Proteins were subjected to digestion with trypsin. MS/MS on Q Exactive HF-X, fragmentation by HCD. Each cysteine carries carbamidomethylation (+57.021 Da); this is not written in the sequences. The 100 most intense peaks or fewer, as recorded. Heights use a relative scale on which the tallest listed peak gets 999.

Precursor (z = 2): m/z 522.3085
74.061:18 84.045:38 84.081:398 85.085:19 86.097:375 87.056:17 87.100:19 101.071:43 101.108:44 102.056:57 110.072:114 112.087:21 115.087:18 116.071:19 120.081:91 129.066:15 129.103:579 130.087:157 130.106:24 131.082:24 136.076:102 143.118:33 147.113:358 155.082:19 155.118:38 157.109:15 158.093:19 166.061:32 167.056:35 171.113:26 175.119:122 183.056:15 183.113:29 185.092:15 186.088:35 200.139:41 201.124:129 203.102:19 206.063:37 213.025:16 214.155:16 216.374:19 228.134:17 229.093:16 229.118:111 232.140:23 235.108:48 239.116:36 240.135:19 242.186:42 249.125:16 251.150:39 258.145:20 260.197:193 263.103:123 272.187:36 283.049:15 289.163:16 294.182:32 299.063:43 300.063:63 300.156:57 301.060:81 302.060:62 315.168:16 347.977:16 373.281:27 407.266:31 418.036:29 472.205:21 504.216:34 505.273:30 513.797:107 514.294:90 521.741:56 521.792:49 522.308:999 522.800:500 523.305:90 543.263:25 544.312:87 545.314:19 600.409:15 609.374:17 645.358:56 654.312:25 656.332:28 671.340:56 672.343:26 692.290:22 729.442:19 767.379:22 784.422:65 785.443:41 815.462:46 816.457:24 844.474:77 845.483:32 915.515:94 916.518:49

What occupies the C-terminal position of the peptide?
Lysine, symbol K.

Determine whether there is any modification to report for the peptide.
Negative.

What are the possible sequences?
1. KADEVQILK (very strong, 99%)

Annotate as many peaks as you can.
[(84.045, "Imm-E-H2O"), (84.081, "Imm-K-NH3"), (85.085, "Imm-K-NH3 13C"), (86.097, "Imm-L/I"), (87.100, "Imm-L/I 13C"), (101.071, "Imm-Q"), (101.108, "a1"), (102.056, "Imm-E"), (129.103, "y1-H2O"), (130.087, "y1-NH3"), (130.106, "y1-H2O 13C"), (147.113, "y1"), (183.113, "b2-NH3"), (200.139, "b2"), (242.186, "y2-H2O"), (260.197, "y2"), (315.168, "b3"), (373.281, "y3"), (472.205, "internal DEVQ"), (513.797, "precursor-NH3++"), (522.308, "precursor++"), (600.409, "y5"), (654.312, "b6-NH3"), (671.340, "b6"), (672.343, "b6 13C"), (729.442, "y6"), (784.422, "b7"), (844.474, "y7"), (845.483, "y7 13C"), (915.515, "y8"), (916.518, "y8 13C")]

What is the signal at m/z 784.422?
The annotation at m/z 784.422 is b7, which stands for the first 7 residues (KADEVQI), charge 1+.